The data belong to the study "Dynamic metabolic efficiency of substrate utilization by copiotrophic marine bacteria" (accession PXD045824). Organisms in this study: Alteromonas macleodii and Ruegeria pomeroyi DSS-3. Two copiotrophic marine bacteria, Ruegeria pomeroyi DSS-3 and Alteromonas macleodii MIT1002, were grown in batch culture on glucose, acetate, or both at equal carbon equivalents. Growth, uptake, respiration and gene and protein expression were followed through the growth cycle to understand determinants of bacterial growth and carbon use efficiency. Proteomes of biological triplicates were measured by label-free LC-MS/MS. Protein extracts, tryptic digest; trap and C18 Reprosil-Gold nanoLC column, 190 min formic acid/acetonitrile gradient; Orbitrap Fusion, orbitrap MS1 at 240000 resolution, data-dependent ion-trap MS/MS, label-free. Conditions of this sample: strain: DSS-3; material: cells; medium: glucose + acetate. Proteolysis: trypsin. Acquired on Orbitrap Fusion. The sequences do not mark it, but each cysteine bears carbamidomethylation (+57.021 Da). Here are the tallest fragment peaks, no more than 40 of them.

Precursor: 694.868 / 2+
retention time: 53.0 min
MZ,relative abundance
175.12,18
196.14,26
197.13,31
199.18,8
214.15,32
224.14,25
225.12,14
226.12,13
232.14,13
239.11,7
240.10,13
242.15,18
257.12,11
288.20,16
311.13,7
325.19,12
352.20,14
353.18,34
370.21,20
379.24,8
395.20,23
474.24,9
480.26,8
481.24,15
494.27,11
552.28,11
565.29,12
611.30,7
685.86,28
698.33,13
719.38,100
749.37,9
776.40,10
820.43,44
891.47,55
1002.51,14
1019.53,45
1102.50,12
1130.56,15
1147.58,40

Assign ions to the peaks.
175.12 is y1 +R | 232.14 is y2 +G | 395.20 is y3 +Y | 494.27 is y4 +V | 719.38 is y6 +PQ | 820.43 is y7 +T | 891.47 is y8 +A | 1019.53 is y9 +Q | 1147.58 is y10 +Q | 242.15 is b2 +QL | 370.21 is b3 +Q | 1002.51 is y9-NH3 | 1130.56 is y10-NH3 | 565.29 is y10-H2O²⁺ | 224.14 is b2-H2O | 225.12 is b2-NH3 | 352.20 is b3-H2O | 353.18 is b3-NH3 | 480.26 is b4-H2O | 481.24 is b4-NH3 | 552.28 is b5-NH3 | 214.15 is a2 | 685.86 is precursor-H2O²⁺ | 226.12 is internal-PQ | 257.12 is internal-QQ | 325.19 is internal-PQV

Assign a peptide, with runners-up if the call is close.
{"QLQQATPQVYGR": "confident, 99%"}

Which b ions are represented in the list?
b2 and b3.

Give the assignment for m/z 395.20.
It is y3 at m/z 395.20: the last 3 residues (YGR), charge 1+.

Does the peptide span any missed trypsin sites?
It has none.

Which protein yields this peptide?
Recombinase XerC (SPO3129, Q5LNS4, Ruegeria pomeroyi), residues 165 to 176.